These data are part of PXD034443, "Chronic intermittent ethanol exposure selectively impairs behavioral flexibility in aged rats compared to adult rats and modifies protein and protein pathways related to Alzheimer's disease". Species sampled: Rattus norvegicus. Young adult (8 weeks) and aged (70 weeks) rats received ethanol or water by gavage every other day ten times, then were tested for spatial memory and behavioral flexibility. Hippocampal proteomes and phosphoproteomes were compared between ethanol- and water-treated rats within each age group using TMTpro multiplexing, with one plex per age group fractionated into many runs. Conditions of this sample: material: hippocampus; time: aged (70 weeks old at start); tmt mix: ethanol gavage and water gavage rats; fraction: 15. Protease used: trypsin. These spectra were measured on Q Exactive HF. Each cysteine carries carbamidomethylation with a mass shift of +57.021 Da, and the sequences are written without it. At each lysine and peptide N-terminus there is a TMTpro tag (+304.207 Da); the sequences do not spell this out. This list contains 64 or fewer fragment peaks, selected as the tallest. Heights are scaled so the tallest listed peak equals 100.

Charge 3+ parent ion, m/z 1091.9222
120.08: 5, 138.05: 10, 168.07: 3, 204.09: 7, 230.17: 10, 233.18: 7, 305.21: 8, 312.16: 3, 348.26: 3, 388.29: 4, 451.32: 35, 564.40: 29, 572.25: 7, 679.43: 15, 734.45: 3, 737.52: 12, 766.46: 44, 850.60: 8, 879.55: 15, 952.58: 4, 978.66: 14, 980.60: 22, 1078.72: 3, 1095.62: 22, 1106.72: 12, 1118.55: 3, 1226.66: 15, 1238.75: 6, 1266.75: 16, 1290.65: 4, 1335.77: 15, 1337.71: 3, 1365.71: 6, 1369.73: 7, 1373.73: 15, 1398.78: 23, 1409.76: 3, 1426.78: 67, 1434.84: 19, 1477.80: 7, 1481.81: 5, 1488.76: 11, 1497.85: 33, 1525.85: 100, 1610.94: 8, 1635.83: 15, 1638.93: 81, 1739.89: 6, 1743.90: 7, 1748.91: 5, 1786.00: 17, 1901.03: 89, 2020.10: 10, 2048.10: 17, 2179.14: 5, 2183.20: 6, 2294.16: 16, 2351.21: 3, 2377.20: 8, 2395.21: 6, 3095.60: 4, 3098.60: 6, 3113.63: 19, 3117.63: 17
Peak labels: 451.32 [y1+ +K], 564.40 [y2+ +L], 679.43 [y3+ +D], 766.46 [y4+ +S], 879.55 [y5+ +L], 980.60 [y6+ +T], 1095.62 [y7+ +D], 1226.66 [y8+ +M], 1373.73 [y9+ +F], 1488.76 [y10+ +D], 1635.83 [y11+ +F], 1748.91 [y12+ +I], 737.52 [b1+ +K], 850.60 [b2+ +L], 978.66 [b3+ +Q], 1106.72 [b4+ +Q], 1266.75 [b5+ +C], 1426.78 [b6+ +C], 1525.85 [b7+ +V], 1638.93 [b8+ +I], 1786.00 [b9+ +F], 1901.03 [b10+ +D], 2048.10 [b11+ +F], 2179.14 [b12+ +M], 2294.16 [b13+ +D], 2395.21 [b14+ +T], 1409.76 [b6-NH3+], 2377.20 [b14-H2O+], 1078.72 [a4+], 1238.75 [a5+], 1398.78 [a6+], 1497.85 [a7+], 1610.94 [a8+], 2020.10 [a11+], 120.08 [imm. F], 305.21 [tag ion]
ID: KLQQCCVIFDFMDTLSDLK (99%)
Chemical formula: C127[13C]21H240N28[15N]6O41S3
Precursor error: +0.6 ppm
Matched intensity: 80%
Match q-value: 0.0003
Taxon: Rattus norvegicus
Precursor neutral mass: 3272.745 Da
Residues whose order the peaks leave open: none